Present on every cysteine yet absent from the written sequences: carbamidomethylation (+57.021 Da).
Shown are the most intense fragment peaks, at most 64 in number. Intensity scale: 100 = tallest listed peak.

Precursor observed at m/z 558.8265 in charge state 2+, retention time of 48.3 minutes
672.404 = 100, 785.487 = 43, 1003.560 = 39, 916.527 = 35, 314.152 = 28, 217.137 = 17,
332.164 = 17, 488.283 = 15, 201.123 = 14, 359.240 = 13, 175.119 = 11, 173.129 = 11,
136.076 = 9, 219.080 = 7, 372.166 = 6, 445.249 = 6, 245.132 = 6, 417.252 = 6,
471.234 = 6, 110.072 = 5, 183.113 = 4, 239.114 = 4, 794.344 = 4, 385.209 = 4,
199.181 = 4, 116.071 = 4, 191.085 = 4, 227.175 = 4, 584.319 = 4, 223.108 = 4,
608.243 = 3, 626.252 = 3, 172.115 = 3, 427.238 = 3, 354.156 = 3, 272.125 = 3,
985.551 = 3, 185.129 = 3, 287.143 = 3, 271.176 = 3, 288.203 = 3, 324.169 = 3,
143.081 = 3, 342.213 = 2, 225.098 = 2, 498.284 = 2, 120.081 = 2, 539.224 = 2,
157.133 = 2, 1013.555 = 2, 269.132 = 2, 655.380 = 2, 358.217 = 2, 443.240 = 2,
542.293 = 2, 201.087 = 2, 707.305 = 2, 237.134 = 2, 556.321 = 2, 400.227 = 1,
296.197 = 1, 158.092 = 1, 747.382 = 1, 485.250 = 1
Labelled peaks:
- 672.404: y6
- 785.487: y7
- 1003.560: y9
- 916.527: y8
- 314.152: b3-H2O
- 217.137: internal-MI-CO
- 332.164: b3
- 488.283: y4
- 201.123: b2
- 359.240: y3
- 175.119: y1
- 173.129: a2
- 219.080: internal-SM
- 445.249: b4
- 245.132: internal-MI
- 417.252: a4
- 183.113: b2-H2O
- 385.209: internal-LAEA
- 199.181: internal-IL-CO
- 191.085: internal-SM-CO
- 227.175: internal-IL
- 427.238: b4-H2O
- 272.125: internal-AEA
- 985.551: y9-H2O
- 185.129: internal-LA
- 271.176: y2-NH3
- 288.203: y2
- 342.213: y3-NH3
- 157.133: internal-LA-CO
- 655.380: y6-NH3
- 358.217: internal-MIL
- 542.293: y5-NH3
- 201.087: internal-AE
- 158.092: y1-NH3
First choice: ISMILAEAIR
Posterior probability: 99%
Formula: C49H89N13O14S
Mass error: +1.1 ppm
Matched intensity: 82%
Measured neutral mass: 1115.638 Da

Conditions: Sampled organism(s): Homo sapiens. Fragmentation used: HCD.